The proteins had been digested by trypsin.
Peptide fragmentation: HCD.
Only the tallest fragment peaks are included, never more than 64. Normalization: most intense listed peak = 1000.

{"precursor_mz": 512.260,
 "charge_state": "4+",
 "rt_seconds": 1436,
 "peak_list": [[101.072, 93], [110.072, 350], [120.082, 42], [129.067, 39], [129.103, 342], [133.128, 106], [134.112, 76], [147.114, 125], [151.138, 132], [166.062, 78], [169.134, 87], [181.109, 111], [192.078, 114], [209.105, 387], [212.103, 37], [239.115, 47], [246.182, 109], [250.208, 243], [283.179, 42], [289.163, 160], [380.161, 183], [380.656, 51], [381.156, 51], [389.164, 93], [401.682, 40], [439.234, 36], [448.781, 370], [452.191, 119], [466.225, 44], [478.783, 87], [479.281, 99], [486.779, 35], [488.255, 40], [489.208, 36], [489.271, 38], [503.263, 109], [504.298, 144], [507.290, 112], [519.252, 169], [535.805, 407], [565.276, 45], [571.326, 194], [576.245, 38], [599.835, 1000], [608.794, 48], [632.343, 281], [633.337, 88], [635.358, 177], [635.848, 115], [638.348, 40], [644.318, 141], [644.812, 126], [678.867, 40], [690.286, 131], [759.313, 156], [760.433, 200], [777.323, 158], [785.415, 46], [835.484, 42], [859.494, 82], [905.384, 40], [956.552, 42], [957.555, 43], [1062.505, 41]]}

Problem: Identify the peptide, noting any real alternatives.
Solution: KMNDSNSAGAGGPVKITENR
Confidence: very strong
Lower-ranked matches: none close

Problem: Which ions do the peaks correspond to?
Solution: {"y2": 289.163, "y4": 519.252, "y5": 632.343, "y6": 760.433, "y7": 859.494, "y8": 956.552, "y8²⁺": 478.783, "y9²⁺": 507.290, "y10²⁺": 535.805, "y11²⁺": 571.326, "y12²⁺": 599.835, "y13²⁺": 635.358, "y14²⁺": 678.867, "b4": 489.208, "b5": 576.245, "b6": 690.286, "b7": 777.323, "b7²⁺": 389.164, "b9": 905.384, "b7-H2O": 759.313, "b7-H2O²⁺": 380.161, "b7-NH3²⁺": 380.656, "internal AG-CO": 101.072, "internal AG": 129.067, "internal GGP": 212.103, "y8²⁺ M+1": 479.281, "y8 M+1": 957.555}

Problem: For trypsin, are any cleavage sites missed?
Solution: Missed sites: 2, after K1 and K15.

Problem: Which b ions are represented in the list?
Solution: b4, b5, b6, b7 and b9.

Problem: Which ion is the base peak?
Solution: It is y12²⁺ at m/z 599.835: the last 12 residues (GAGGPVKITENR), charge 2+.

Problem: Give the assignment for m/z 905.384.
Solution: m/z 905.384 is identified as b9, representing the first 9 residues (KMNDSNSAG), charge 1+.